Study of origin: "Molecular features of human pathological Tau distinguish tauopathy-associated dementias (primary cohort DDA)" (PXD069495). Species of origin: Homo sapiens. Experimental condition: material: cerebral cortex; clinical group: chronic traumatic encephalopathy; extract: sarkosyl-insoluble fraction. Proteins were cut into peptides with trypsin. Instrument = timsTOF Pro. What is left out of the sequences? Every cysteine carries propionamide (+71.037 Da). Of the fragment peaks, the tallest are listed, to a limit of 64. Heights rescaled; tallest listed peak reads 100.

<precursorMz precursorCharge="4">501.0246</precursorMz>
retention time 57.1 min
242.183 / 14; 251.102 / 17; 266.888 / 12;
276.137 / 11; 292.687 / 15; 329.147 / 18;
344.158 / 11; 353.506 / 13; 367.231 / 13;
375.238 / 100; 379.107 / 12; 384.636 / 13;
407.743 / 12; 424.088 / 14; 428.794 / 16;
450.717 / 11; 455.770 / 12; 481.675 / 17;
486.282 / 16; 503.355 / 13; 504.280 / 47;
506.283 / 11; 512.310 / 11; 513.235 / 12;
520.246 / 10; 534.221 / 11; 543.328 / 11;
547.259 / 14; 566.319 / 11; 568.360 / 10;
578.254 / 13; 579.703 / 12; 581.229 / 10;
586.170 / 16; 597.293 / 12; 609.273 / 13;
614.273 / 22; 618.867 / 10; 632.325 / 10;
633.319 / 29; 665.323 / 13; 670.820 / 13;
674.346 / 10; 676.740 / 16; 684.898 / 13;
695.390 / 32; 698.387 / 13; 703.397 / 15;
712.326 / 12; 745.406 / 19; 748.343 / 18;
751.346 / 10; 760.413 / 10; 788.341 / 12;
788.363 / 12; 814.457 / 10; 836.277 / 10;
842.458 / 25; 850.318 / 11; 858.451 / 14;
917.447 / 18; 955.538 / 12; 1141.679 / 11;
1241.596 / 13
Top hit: LKPIKPMQFLGDEETVR (0.90)
Error: -3.6 ppm
Intensity explained: 30%
Cleavages seen: 6 of 16
From protein: Phosphoglycerate mutase 1 (PGAM1, P18669)
Protein positions: 224-240
Observed mass: 2000.069 Da
Peptide ends: one end was not made by the enzyme
Residues whose order the peaks leave open: L1-K2, P3-M7, Q8-G11, T15-R17
Fragment matches:
- 242.183: b2
- 375.238: y3
- 450.717: y8-H2O++
- 504.280: y4
- 597.293: y10++
- 618.867: b11-NH3++
- 633.319: y5
- 684.898: b12++
- 695.390: int(PIKPMQ)
- 748.343: y6
- 788.341: y7-NH3